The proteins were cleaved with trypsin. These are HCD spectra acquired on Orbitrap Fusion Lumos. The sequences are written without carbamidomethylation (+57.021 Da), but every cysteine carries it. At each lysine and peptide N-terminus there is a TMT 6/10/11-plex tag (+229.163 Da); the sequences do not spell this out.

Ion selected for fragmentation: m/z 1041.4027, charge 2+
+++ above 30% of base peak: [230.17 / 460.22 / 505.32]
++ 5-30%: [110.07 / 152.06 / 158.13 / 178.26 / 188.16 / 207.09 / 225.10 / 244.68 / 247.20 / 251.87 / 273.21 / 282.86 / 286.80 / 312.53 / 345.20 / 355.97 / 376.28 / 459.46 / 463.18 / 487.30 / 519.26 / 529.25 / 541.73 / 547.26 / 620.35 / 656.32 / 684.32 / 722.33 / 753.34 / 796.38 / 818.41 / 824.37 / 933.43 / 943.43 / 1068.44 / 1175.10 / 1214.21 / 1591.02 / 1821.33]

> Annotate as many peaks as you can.
immonium H 110.07, internal-SH-H2O 207.09, internal-SH 225.10, cleaved tag 230.17, b1 345.20, y1 376.28, b2 460.22, y2-H2O 487.30, y2 505.32, a3 519.26, b3-H2O 529.25, b3 547.26, y3 620.35, a4 656.32, b4 684.32, b5-H3PO4 753.34, y5-H3PO4 818.41, b6-H3PO4 824.37, y6-H3PO4 933.43, b8-H3PO4 1068.44

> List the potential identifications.
DDSHS[Phospho]AEDS[Phospho]EDEK
Confidence: 0.99

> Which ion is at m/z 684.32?
m/z 684.32: b4, the first 4 residues (DDSH), charge 1+.

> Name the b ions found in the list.
b1, b2, b3 and b4.

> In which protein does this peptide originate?
Nuclear ubiquitous casein and cyclin-dependent kinase substrate 1 (NUCKS1, Q9H1E3), residues 71 to 83.